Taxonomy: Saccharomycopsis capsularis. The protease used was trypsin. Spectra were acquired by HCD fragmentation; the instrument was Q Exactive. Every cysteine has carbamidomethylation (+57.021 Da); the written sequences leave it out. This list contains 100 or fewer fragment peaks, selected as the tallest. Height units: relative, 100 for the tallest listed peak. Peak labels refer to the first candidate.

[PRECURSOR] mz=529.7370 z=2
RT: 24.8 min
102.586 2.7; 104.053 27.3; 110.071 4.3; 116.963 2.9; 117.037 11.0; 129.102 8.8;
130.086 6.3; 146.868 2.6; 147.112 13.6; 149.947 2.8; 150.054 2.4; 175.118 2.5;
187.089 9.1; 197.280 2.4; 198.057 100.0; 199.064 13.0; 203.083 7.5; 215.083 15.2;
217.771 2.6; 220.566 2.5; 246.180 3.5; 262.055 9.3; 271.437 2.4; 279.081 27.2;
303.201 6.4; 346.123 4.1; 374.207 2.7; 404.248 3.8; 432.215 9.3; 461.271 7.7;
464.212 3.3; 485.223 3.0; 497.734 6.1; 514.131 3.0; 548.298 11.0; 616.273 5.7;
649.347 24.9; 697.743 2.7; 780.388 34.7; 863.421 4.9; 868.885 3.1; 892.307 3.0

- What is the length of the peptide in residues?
  10 residues in total.

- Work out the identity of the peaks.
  [(104.053, "immonium M"), (129.102, "y1-H2O+"), (130.086, "y1-NH3+"), (147.112, "y1+"), (215.083, "b2-CH4SO+"), (246.180, "y2+"), (279.081, "b2+"), (303.201, "y3+"), (346.123, "b3-CH4SO+"), (404.248, "y4+"), (432.215, "y9-CH4SO++"), (461.271, "y5+"), (464.212, "y9++"), (497.734, "parent-CH4SO++"), (548.298, "y6+"), (649.347, "y7+"), (780.388, "y8+"), (863.421, "y9-CH4SO+")]

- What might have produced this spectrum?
  - MM(+15.99)MTSGTGVK (prob. 90%)
- M(+15.99)MMTSGTGVK (prob. 5%)
These differ only in where the modification sits.

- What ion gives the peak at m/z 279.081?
  m/z 279.081 corresponds to b2+, i.e. the first 2 residues (MM), charge 1+.

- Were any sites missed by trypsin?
  None present.

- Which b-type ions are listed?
  b2.

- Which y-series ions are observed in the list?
  y1, y2, y3, y4, y5, y6, y7, y8 and y9.